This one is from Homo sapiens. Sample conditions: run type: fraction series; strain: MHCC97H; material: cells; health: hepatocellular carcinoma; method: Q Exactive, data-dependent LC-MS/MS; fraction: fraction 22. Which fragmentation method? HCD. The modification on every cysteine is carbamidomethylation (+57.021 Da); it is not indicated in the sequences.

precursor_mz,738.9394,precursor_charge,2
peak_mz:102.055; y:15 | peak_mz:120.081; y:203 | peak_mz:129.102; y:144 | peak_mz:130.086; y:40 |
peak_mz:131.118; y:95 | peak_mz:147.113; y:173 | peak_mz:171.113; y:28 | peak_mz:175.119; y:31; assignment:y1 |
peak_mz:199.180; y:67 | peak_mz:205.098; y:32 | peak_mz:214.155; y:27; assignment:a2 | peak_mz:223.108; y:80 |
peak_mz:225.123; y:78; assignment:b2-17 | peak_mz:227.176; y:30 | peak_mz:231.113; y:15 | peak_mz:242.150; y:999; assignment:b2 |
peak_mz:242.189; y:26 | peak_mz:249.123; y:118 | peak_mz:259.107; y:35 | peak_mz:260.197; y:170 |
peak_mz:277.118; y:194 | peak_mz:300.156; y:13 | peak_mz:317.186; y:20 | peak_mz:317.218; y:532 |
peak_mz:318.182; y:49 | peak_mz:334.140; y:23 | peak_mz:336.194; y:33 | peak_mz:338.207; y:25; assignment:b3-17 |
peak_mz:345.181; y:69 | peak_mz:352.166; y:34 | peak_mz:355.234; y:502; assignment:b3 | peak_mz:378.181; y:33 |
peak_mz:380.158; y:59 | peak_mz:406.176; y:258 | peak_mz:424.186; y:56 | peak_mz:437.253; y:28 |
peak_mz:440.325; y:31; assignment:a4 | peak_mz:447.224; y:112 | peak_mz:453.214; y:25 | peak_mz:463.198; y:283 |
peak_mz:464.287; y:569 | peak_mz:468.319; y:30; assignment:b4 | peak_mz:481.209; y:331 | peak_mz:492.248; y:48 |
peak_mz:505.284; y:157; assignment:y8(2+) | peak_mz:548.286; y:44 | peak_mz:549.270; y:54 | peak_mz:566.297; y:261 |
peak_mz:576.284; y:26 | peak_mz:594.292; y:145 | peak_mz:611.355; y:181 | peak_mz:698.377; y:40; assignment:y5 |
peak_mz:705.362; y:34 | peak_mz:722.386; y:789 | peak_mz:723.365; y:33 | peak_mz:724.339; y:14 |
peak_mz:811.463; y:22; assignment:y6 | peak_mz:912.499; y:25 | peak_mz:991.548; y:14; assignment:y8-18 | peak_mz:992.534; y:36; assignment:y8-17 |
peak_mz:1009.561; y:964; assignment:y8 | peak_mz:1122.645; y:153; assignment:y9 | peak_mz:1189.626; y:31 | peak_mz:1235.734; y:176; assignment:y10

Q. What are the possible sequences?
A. LQIIPTLCHLLR 99%

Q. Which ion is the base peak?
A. The signal at m/z 242.150 corresponds to b2, namely the first 2 residues (LQ), charge 1+.

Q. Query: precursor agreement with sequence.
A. We calculate m/z 738.9396, so the error is -0.3 ppm.

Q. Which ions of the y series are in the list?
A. y1, y5, y6, y8, y9 and y10.